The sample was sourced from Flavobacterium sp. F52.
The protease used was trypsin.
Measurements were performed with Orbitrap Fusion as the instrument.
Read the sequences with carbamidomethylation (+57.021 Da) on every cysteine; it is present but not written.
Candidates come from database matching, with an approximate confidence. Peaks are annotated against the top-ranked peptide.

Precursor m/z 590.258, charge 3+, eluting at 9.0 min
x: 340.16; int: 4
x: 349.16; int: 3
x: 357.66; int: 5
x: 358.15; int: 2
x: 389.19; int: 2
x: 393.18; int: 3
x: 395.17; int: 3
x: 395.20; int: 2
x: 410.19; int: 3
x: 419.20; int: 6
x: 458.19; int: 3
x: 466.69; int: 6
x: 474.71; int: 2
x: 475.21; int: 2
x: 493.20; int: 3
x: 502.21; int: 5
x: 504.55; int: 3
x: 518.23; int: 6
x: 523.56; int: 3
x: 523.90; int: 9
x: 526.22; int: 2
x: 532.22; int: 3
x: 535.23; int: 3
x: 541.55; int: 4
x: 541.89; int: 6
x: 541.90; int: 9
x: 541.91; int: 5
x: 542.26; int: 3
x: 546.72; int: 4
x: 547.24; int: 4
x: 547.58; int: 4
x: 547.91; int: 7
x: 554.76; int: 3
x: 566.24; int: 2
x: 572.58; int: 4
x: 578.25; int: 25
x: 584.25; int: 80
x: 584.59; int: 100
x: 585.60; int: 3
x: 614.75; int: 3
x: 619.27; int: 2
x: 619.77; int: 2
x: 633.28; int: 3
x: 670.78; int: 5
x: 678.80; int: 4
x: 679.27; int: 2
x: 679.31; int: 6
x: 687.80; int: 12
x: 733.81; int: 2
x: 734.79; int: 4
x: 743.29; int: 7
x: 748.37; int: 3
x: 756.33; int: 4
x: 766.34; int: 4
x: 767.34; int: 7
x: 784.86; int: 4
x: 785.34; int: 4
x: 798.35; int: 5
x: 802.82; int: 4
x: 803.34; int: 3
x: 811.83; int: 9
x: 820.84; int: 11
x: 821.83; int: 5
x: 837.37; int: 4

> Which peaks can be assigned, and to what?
{"y4": 542.26, "y5 +H": 679.31, "y5(2+)": 340.16, "y6 +S": 766.34, "y7 +A": 837.37, "y7(2+)": 419.20, "y10(2+) +AAE": 554.76, "y11(2+) +E": 619.27, "y12(2+) +H": 687.80, "y13(2+) +H": 756.33, "y13(3+)": 504.55, "y14(2+) +G": 784.86, "y14(3+)": 523.56, "y15(3+) +A": 547.24, "b4": 395.17, "b5 +H": 532.22, "b8 +EAA": 803.34, "b9(2+) +E": 466.69, "b10(2+) +A": 502.21, "b14(2+)": 743.29, "b15(2+) +H": 811.83, "y3-18": 395.20, "y7-18(2+)": 410.19, "y8-18(2+)": 474.71, "y8-17(2+)": 475.21, "y12-18(2+)": 678.80, "y12-17(2+)": 679.27, "b8-18": 785.34, "b10-18(2+)": 493.20, "b15-18(2+)": 802.82, "p-18(3+)": 584.25, "p-17(3+)": 584.59, "y11(2+) 13C": 619.77}

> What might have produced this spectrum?
EAGHHEAAEASHEEHK
Confidence: 99%